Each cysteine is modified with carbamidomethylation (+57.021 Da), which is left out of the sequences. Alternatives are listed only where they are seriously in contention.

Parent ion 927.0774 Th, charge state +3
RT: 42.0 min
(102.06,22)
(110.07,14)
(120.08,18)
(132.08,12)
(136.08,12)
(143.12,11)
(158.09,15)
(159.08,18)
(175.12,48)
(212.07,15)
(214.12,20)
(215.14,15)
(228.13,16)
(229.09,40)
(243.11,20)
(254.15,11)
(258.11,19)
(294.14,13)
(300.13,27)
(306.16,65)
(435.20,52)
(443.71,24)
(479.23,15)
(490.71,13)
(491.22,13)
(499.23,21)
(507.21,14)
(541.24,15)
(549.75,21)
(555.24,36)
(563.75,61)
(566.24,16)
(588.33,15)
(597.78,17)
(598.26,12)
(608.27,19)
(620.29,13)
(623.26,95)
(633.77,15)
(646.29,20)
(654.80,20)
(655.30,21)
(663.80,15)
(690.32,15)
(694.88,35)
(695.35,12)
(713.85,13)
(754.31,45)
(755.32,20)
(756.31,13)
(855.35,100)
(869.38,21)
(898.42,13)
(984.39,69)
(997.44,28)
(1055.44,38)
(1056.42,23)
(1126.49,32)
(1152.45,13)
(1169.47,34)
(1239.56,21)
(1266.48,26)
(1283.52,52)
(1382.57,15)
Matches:
* LNNHEFNQELSAVNNAETMGMEMR (confidence 99%)
PTMs: none
Formula: C113H179N35O41S3
Theoretical neutral mass: 2778.2160 Da
Error: -2.0 ppm
Taxon: Salmo salar
Measured neutral mass: 2778.210 Da
Annotated peaks:
102.06	E immonium
110.07	H immonium
120.08	F immonium
158.09	y1-NH3+
159.08	internal-SA
175.12	y1+
214.12	internal-VN
228.13	b2+
229.09	internal-NN
243.11	internal-NQ
258.11	internal-QE
300.13	internal-NNA
306.16	y2+
435.20	y3+
479.23	b4+
490.71	b8-NH3++
491.22	b8-NH3++ isotope
499.23	b8++
555.24	b9-NH3++
563.75	b9++
566.24	y4+
608.27	b5+
620.29	b10++
623.26	y5+
654.80	b11-H2O++
655.30	b11-NH3++
663.80	b11++
690.32	b12-H2O++
754.31	y6+
855.35	y7+
869.38	b7+
898.42	b16++
984.39	y8+
997.44	b8+
1055.44	y9+
1126.49	b9+
1152.45	y10-NH3+
1169.47	y10+
1239.56	b10+
1266.48	y11-NH3+
1283.52	y11+
1382.57	y12+

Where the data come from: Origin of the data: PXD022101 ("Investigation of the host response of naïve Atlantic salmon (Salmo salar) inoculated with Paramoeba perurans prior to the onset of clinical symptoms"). Species: Salmo salar. Sample conditions: material: blood serum. The digesting enzyme was trypsin. How were the spectra acquired? On Q Exactive, using HCD.